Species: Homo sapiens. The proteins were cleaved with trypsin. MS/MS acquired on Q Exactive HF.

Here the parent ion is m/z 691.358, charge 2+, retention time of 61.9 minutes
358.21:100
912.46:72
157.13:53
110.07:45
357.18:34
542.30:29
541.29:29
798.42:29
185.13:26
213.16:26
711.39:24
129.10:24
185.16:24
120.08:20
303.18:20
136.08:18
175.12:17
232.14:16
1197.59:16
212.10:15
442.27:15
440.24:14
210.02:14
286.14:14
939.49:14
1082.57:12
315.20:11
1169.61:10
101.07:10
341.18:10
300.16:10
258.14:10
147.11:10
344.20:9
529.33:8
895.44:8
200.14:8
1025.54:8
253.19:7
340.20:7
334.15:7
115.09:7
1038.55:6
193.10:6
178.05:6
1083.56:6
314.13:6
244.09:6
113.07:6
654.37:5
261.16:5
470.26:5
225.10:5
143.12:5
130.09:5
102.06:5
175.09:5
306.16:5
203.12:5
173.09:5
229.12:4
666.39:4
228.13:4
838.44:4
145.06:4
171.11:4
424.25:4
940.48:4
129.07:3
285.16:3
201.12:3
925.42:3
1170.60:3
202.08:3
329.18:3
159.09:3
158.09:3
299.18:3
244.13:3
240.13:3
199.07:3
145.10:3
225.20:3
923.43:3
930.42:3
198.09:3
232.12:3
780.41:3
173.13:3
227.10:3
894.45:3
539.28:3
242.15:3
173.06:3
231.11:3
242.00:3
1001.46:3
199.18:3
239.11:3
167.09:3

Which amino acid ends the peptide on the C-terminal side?
Arginine (R).

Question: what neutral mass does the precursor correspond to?
It comes to 1380.701 Da, via (m/z − 1.00728) × 2.

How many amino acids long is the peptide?
14 residues long.

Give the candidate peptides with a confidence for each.
1. ALDGINSGITHAGR - 90%

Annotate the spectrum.
y1 = 175.12 | y2 = 232.14 | y3 = 303.18 | y4 = 440.24 | y5 = 541.29 | y6 = 654.37 | y7 = 711.39 | y8 = 798.42 | y9 = 912.46 | y11 = 1082.57 | y12 = 1197.59 | b2 = 185.13 | b3 = 300.16 | b4 = 357.18 | b5 = 470.26 | y1-17 = 158.09 | y8-18 = 780.41 | y9-18 = 894.45 | y9-17 = 895.44 | a2 = 157.13 | a4 = 329.18 | a5 = 442.27 | AG-28 internal = 101.07 | AG internal = 129.07 | GI-28 internal = 143.12 | SG internal = 145.06 | GI internal = 171.11 | DG internal = 173.06 | IN-28 internal = 200.14 | LD-28 internal = 201.12 | NS internal = 202.08 | IN internal = 228.13 | LD internal = 229.12 | TH internal = 239.11 | SGI-18 internal = 240.13 | SGI internal = 258.14 | GIN internal = 285.16 | LDG internal = 286.14 | imm(H) = 110.07

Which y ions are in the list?
y1, y2, y3, y4, y5, y6, y7, y8, y9, y11 and y12.

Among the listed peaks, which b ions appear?
b2, b3, b4 and b5.